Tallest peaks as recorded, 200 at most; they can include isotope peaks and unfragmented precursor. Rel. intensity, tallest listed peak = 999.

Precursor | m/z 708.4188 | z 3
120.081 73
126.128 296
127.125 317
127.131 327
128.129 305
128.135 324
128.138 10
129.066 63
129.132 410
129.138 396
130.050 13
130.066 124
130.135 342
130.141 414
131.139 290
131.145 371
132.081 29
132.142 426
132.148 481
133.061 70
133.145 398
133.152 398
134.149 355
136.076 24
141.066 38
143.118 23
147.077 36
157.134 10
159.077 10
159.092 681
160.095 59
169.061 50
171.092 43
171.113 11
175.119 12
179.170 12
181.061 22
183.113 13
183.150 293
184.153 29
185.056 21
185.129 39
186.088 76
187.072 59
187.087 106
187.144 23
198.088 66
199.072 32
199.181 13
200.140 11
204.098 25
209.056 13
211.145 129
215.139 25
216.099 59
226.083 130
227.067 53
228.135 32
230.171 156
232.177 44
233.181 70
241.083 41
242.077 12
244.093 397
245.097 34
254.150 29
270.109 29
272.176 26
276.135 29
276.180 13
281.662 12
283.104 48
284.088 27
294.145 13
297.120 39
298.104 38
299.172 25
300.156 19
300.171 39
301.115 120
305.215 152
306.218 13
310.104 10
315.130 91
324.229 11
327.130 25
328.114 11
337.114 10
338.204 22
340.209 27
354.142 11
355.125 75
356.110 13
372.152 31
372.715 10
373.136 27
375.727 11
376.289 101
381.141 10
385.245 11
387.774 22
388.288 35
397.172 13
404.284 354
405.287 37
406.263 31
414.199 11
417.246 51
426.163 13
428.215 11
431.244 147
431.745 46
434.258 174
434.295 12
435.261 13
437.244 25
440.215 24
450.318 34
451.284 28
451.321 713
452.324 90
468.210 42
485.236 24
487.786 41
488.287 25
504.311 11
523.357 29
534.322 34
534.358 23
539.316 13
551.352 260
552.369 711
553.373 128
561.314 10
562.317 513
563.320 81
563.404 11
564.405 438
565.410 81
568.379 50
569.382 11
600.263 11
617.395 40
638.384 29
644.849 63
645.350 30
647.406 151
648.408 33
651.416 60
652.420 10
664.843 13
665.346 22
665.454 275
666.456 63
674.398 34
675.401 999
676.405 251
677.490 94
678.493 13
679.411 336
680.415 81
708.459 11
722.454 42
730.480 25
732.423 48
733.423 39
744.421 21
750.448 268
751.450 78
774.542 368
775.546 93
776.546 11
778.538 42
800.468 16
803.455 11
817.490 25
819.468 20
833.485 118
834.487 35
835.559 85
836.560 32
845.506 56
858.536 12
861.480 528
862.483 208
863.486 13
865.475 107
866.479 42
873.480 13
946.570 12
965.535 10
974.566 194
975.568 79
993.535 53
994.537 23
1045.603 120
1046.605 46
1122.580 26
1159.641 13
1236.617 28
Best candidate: [TMTpro]-EQLWLANEGLITK[TMTpro] (very high, 99%)
Modified residues: a TMTpro tag on the N-terminus and a TMTpro tag on K13; Molecular formula: C85[13C]14H161N19[15N]4O27; Error: +2.9 ppm; Share of listed intensity explained: 69%; Backbone bonds with an ion: 12 of 12; Precursor neutral mass: 2122.235 Da
Explained peaks:
- y1, 451.321
- y2, 552.369
- y3, 665.454
- y4, 778.538
- y5, 835.559
- y12²⁺, 845.506
- b1, 434.258
- b2, 562.317
- b3, 675.401
- b4, 861.480
- b5, 974.566
- b6, 1045.603
- b7, 1159.641
- y1-NH3, 434.295
- y2-H2O, 534.358
- y3-H2O²⁺, 324.229
- a1, 406.263
- a2, 534.322
- a3, 647.406
- a4, 833.485
- a5, 946.570
- GL-CO internal, 143.118
- LA-CO internal, 157.134
- EG-CO internal, 159.077
- EG-H2O internal, 169.061
- GL internal, 171.113
- LA internal, 185.129
- AN internal, 186.088
- EG internal, 187.072
- IT-CO internal, 187.144
- IT internal, 215.139
- NE-CO internal, 216.099
- NE-H2O internal, 226.083
- NE internal, 244.093
- LW-CO internal, 272.176
- NEG-H2O internal, 283.104
- ANE-H2O internal, 297.120
- LAN internal, 299.172
- EGL internal, 300.156
- LW internal, 300.171
- NEG internal, 301.115
- ANE internal, 315.130
- ANEG internal, 372.152
- GLIT internal, 385.245
- NEGL internal, 414.199
- LANE internal, 428.215
- immonium W, 159.092
- intact tag, 305.215
- tag reporter, 126.128
- tag reporter, 127.125
- tag reporter, 127.131
- tag reporter, 128.129
- tag reporter, 128.135
- tag reporter, 128.138
- tag reporter, 129.132
- tag reporter, 129.138
- tag reporter, 130.135
- tag reporter, 130.141
- tag reporter, 131.139
- tag reporter, 131.145
- tag reporter, 132.142
- tag reporter, 132.148
- tag reporter, 133.145
- tag reporter, 133.152
- tag reporter, 134.149
- immonium W isotope, 160.095
- NE internal isotope, 245.097
- intact tag isotope, 306.218
- b1 isotope, 435.261
- y1 isotope, 452.324
- y2 isotope, 553.373
- b2 isotope, 563.320
- a3 isotope, 648.408
- y3 isotope, 666.456
- b3 isotope, 676.405
- a4 isotope, 834.487
- y5 isotope, 836.560
- b4 isotope, 862.483
- b4 2nd isotope, 863.486
- b5 isotope, 975.568
- b6 isotope, 1046.605

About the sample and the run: The sample originates from Rattus norvegicus. Recorded for this sample: material: whole brain. Cleavage enzyme: trypsin. Spectra from Orbitrap Fusion, fragmentation method HCD.